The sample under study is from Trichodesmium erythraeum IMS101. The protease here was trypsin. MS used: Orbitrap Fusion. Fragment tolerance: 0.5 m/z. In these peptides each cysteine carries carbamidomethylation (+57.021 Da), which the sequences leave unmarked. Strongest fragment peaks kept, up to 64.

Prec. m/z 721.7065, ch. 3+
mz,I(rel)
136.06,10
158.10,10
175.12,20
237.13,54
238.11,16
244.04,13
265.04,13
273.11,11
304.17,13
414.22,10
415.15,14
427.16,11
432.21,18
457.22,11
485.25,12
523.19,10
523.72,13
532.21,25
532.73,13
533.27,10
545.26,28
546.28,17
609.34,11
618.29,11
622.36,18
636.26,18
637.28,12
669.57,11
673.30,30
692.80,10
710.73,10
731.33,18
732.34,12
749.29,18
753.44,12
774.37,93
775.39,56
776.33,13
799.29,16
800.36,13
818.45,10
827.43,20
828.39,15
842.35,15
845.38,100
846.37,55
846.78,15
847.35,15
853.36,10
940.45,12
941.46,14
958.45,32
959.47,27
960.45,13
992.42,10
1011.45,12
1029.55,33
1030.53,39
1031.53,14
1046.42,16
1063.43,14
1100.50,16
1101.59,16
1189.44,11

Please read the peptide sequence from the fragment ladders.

The precursor sits at m/z 721.7065 with charge 3+, so the neutral mass is 2162.098 Da.

y fragments, read from the C-terminus, starting with one water and one proton (19.018):
y1 175.12: +156.10 = R
y2 304.17: +129.05 = E
y3 432.21: +128.04 = K/Q
y4 545.26: +113.05 = L/I
y5 673.30: +128.04 = K/Q
y6 774.37: +101.07 = T
y7 845.38: +71.01 = A
y8 958.45: +113.07 = L/I
y9 1029.55: +71.10 = A
y10 1100.50: +70.95 = A
Spacing between the final y ion and MH+: 1062.60 = a gap, not read here

b ladder from the N-terminus, baseline proton = 1.007:
b2 265.04: +264.03 = perhaps T + Y (order unknown)
b(n) 636.26: +371.22 = a gap, not read here
b(n) 749.29: +113.03 = L/I
b(n) 992.42: +243.13 = perhaps D + K/Q, or E + N, or G + W, or R + S (order unknown)
b(n) 1063.43: +71.01 = A

Result: <264.03><371.22>L<243.13>AAALAT(K/Q)L(K/Q)ER, incomplete where a mass is shown. Read L as L or I.

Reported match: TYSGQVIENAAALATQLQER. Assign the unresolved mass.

264.03 Da is TY, whose residues add up to 264.111.
371.22 Da is SGQV, whose residues add up to 371.180.
243.13 Da is EN, whose residues add up to 243.086.
The peptide's calculated mass is 2162.097 Da.

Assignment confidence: 0.99
Matched peaks: 845.38 = y(7); 774.37 = y(6); 775.39 = y(6) M+1; 846.37 = y(7) M+1; 237.13 = a(2); 1029.55 = y(9); 958.45 = y(8); 673.30 = y(5); 545.26 = y(4); 532.21 = b(10)++; 175.12 = y(1); 827.43 = y(7)-H2O; 432.21 = y(3); 749.29 = b(7); 636.26 = b(6); 731.33 = b(7)-H2O; 1100.50 = y(10); 415.15 = y(3)-NH3; 1063.43 = b(10); 265.04 = b(2); 304.17 = y(2); 940.45 = y(8)-H2O; 273.11 = y(4)++; 618.29 = b(6)-H2O; 523.19 = b(10)-H2O++; 136.06 = imm. Y; 992.42 = b(9); 158.10 = y(1)-NH3